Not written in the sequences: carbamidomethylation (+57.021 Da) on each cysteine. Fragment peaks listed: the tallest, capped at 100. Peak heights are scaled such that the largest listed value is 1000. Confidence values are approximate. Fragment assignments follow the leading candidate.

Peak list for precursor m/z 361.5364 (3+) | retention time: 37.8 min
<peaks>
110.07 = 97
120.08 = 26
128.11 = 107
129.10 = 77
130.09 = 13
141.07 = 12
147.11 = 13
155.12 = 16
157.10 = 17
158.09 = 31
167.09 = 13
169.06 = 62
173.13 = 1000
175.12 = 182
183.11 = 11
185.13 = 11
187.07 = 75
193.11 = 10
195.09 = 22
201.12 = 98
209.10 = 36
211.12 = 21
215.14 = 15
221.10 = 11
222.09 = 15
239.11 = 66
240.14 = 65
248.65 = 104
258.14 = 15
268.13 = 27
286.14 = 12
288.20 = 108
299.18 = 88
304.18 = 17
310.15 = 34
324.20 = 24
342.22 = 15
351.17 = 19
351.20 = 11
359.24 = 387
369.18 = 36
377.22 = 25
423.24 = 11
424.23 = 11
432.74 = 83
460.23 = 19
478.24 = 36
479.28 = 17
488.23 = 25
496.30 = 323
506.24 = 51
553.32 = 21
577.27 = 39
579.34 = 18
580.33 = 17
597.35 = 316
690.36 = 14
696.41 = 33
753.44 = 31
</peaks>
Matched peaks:
ion	m/z
y1	175.12
y2	288.20
y3	359.24
y4	496.30
y4(2+)	248.65
y5	597.35
y5(2+)	299.18
y6	696.41
y7	753.44
y7(2+)	377.22
b2	201.12
y1-NH3	158.09
y3-NH3	342.22
y4-NH3	479.28
y5-H2O	579.34
y8-H2O(2+)	432.74
b2-H2O	183.11
b4-H2O	369.18
a2	173.13
internal GV-CO	129.10
internal GV	157.10
internal EG-H2O	169.06
internal AL	185.13
internal EG	187.07
internal HA	209.10
internal TH-CO	211.12
internal TH-H2O	221.10
internal TH	239.11
internal GVT-H2O	240.14
internal GVT	258.14
internal EGV-H2O	268.13
internal EGV	286.14
internal THA	310.15
internal THAL	423.24
imm(H)	110.07
Putative IDs:
1) SIEGVTHALR [very high]
Modifications: none
Monoisotopic mass: 1081.5880 Da
Precursor error: -0.6 ppm
From protein: Bifunctional glutamate/proline--tRNA ligase (EPRS1, P07814)
Location: 386-395

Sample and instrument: Species: Homo sapiens. Precursors were fragmented using HCD.